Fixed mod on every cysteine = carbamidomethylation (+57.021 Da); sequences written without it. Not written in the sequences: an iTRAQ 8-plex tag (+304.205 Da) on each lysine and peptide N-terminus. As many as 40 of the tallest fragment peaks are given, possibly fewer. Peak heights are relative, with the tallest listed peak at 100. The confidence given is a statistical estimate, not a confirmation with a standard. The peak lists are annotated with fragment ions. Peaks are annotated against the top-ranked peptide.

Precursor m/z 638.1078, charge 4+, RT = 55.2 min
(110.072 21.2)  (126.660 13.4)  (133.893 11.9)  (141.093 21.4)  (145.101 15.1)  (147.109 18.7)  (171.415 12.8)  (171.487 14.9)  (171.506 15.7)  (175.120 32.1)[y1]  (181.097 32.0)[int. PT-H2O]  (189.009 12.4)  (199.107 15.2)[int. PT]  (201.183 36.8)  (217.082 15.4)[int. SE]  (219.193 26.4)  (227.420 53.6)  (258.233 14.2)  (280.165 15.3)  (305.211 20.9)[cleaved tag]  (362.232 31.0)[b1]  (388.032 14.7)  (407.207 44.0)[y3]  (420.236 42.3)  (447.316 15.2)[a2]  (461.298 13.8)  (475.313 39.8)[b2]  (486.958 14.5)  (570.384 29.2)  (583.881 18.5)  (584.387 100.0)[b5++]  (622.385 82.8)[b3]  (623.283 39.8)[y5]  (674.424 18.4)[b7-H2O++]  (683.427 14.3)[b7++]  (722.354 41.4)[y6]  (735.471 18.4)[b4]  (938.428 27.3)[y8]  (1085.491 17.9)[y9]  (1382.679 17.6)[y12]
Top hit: GLFIKPTVFSEVTDTMR
How sure: 0.99
Monoisotopic mass: 2548.4185 Da; Precursor error: -6.4 ppm; Share of listed intensity explained: 59%; Bonds covered: 12 of 16; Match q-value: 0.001

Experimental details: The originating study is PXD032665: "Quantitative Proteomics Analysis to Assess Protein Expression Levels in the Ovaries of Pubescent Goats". This one is from Capra hircus. Conditions of this sample: strain: Anhui white goat; material: ovary; itraq mix: prepubertal and pubertal ovaries. Proteins were cut into peptides with trypsin. Acquired on Q Exactive HF.